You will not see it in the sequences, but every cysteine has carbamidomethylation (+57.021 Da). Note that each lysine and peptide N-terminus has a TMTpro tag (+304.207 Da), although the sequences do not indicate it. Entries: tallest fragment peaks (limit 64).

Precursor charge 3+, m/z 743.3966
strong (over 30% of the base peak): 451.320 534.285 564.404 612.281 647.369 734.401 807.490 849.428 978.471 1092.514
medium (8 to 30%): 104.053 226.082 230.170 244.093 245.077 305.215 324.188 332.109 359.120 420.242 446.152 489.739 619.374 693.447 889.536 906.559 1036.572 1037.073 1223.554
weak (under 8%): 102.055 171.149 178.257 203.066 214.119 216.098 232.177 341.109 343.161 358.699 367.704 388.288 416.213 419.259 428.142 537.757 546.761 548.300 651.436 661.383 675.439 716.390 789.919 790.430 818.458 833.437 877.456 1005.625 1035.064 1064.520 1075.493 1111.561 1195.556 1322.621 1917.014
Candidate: DNISDENMVVNELK 99%
PTMs: only the fixed ones
Elemental formula: C82[13C]14H160N20[15N]4O33S
Theoretical neutral mass: 2227.1651 Da
Bond coverage: 13 of 13
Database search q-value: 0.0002
Organism: Mus musculus
Measured neutral mass: 2227.168 Da
Residues whose order the peaks leave open: none
Explained peaks: 451.320 is y_1+, 647.369 is b_3+, 1092.514 is b_7+, 564.404 is y_2+, 849.428 is b_5+, 807.490 is y_4+, 534.285 is b_2+, 734.401 is b_4+, 978.471 is b_6+, 906.559 is y_5+, 244.093 is internal-EN, 1223.554 is b_8+, 693.447 is y_3+, 104.053 is Imm-M, 226.082 is internal-EN-H2O, 245.077 is internal-DE, 619.374 is a_3+, 359.120 is internal-DEN, 420.242 is b_1+, 305.215 is tag ion, 332.109 is internal-SDE, 446.152 is internal-SDEN, 889.536 is y_5-NH3+, 716.390 is b_4-H2O+, 675.439 is y_3-H2O+, 343.161 is internal-VNE, 203.066 is internal-SD, 102.055 is Imm-E, 214.119 is internal-VN, 1322.621 is b_9+, 1064.520 is a_7+, 1005.625 is y_6+, 216.098 is internal-EN-CO, 341.109 is internal-DEN-H2O, 1195.556 is a_8+, 1075.493 is b_7-NH3+

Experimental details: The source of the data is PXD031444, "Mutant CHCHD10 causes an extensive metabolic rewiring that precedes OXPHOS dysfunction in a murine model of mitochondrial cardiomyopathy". Sample organism: Mus musculus. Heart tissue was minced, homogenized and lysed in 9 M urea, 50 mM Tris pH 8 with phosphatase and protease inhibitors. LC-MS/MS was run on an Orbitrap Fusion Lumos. Conditions of this sample: material: heart. Enzyme used for proteolysis: trypsin. Precursors were fragmented using HCD; instrument: Orbitrap Fusion Lumos.